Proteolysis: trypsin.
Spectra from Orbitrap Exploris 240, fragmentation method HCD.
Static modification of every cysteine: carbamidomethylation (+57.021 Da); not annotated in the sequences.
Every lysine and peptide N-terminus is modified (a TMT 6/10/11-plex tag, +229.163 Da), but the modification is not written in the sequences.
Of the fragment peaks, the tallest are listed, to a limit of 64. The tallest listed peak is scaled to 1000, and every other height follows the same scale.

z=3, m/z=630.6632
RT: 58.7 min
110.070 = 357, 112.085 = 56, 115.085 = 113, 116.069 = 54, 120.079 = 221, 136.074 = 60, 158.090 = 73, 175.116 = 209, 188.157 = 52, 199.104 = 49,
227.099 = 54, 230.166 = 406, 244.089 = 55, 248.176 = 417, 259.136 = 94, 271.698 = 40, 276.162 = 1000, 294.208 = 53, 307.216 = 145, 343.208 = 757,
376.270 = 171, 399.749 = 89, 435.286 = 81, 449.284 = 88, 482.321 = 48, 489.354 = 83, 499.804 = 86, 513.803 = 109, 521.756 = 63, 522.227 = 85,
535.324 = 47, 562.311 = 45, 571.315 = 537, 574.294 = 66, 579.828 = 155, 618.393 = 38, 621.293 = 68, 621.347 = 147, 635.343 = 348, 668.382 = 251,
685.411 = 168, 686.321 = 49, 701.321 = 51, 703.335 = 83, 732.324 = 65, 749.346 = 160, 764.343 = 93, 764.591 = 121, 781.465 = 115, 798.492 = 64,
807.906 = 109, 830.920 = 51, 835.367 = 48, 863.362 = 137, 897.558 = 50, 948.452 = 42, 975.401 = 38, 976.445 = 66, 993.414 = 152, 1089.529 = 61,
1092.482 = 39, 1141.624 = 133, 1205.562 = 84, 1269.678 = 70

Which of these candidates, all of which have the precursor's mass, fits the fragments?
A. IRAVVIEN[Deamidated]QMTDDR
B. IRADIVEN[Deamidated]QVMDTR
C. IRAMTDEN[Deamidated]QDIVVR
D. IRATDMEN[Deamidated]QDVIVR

Best fit: B

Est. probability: 0.99
Fragment annotation: y2 276.162; b4²⁺ 343.208; b8²⁺ 571.315; tag ion 230.166; b9²⁺ 635.343; b4-NH3 668.382; y1 175.116; b4 685.411; y6 749.346; y8 993.414; b8 1141.624; b5-NH3 781.465; b12²⁺ 807.906; b7²⁺ 513.803; y2-NH3 259.136; b5²⁺ 399.749; b6²⁺ 449.284; y4 522.227; y10 1205.562; y1-NH3 158.090; b9 1269.678; y5 621.293; y6-NH3 732.324; b5 798.492; immonium R-NH3 112.085; N[Deamidated]Q internal 244.089; b6 897.558; b2-NH3 482.321; b8-H2O²⁺ 562.311; y9 1092.482; y8-H2O 975.401